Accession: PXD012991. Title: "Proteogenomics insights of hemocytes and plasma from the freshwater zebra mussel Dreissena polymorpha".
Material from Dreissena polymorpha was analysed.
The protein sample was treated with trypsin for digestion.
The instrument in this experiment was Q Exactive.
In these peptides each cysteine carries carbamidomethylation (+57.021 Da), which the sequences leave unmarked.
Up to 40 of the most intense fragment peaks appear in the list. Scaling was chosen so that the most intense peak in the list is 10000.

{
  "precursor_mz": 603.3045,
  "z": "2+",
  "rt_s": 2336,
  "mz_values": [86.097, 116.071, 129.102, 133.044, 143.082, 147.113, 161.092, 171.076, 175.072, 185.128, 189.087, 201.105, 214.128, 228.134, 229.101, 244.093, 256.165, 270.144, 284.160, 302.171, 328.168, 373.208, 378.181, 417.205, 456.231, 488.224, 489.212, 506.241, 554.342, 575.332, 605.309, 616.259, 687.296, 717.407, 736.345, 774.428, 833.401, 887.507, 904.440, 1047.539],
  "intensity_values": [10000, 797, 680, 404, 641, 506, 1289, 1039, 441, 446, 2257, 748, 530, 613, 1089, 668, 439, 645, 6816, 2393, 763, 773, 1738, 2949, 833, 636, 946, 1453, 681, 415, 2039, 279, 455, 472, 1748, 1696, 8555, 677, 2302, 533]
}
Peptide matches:
1. STIAPMVQCAK (99%)
Formula: C50H88N14O16S2
Calculated mass: 1204.5944 Da
Mass error: +0.0 ppm
Explained intensity: 85%
Precursor neutral mass: 1204.594 Da
Order taken from the database: S1-T2, C9-A10
Fragment matches:
86.097 imm. L/I
833.401 y7
284.160 b3-H2O
417.205 y7++
302.171 b3
904.440 y8
189.087 b2
605.309 y5
736.345 y6
378.181 y3
506.241 y4
161.092 a2
229.101 internal PM
171.076 b2-H2O
489.212 y4-NH3
456.231 internal PMVQ
373.208 b4
328.168 internal PMV
201.105 internal PM-CO
129.102 y1-H2O
228.134 internal VQ
147.113 y1
687.296 internal PMVQCA
185.128 internal IA
133.044 imm. C(cam)
616.259 internal PMVQC